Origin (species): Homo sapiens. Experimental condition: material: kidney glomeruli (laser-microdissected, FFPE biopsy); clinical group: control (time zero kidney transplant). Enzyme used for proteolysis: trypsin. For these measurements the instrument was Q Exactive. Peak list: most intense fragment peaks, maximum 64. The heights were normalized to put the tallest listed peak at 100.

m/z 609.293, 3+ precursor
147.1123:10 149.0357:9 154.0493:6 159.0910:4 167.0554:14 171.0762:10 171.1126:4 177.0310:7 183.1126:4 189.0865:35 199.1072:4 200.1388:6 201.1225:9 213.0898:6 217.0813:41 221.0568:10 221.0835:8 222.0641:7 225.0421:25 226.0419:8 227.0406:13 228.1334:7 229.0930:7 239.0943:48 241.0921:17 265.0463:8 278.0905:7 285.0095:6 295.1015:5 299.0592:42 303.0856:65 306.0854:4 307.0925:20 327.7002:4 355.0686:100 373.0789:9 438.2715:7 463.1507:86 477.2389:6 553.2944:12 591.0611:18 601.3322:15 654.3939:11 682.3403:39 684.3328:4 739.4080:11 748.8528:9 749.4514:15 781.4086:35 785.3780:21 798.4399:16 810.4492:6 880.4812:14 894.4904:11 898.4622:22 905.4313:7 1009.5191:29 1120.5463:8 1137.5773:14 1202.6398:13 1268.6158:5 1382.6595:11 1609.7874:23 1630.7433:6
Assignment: SELNNMQDLVEDYKK
P(correct): 99%
Modifications: none
Chemical formula: C77H124N20O29S
Calculated monoisotopic mass: 1824.8564 Da
Matched intensity: 27%
Backbone bonds with an ion: 12 of 14
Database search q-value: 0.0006
Source protein: Keratin, type II cytoskeletal 2 epidermal (KRT2, P35908)
Species: Homo sapiens
Precursor neutral mass: 1824.857 Da
Termini: one end was not made by the enzyme
Explained peaks:
ion	m/z
y1	147.11
y3	438.27
y4	553.29
y5	682.34
y6	781.41
y7	894.49
y8	1009.52
y9	1137.58
y10	1268.62
y11	1382.66
y12^2	748.85
y13	1609.79
b2	217.08
y9-NH3	1120.55
a2	189.09